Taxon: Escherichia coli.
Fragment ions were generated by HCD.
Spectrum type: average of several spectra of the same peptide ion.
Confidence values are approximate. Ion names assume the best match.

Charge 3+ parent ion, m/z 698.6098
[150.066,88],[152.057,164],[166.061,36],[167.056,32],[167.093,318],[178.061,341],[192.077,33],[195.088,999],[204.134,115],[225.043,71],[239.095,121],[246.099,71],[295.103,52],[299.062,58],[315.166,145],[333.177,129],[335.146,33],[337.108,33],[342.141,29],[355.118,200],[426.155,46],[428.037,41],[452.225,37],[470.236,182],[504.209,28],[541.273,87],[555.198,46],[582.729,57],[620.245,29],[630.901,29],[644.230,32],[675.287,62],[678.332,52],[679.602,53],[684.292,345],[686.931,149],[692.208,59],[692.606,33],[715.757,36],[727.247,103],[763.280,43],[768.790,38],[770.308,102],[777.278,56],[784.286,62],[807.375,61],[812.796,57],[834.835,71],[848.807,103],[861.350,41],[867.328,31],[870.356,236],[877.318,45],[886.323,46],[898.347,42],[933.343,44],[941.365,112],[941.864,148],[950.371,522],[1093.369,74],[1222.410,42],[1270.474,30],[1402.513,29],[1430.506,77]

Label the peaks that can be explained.
y2 +GK at 204.134 | y3 +E at 333.177 | y3^2 at 167.093 | y4 +H at 470.236 | y5 +A at 541.273 | y6 +H at 678.332 | y7 +E at 807.375 | y11^2 at 684.292 | y14^2 +EGD at 834.835 | y15^2 +A at 870.356 | y16^2 +C[+57.0215] at 950.371 | y17^3 +H at 679.602 | b2 +GH at 195.088 | b3 +C[+57.0215] at 355.118 | b3^2 at 178.061 | b4 +A at 426.155 | b5 +E at 555.198 | b7 +GD at 727.247 | b11^2 at 644.230 | b13^2 +EH at 777.278 | b14^2 +A at 812.796 | y3-18 at 315.166 | y4-18 at 452.225 | y11-18^2 at 675.287 | y15-18^2 at 861.350 | y16-18^2 at 941.365 | y16-17^2 at 941.864 | b3-18 at 337.108 | precursor-18^3 at 692.606

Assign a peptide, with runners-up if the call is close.
GHC[+57.0215]AEGDC[+57.0215]REDEHAHEGK
Certainty: secure
Could also be: none close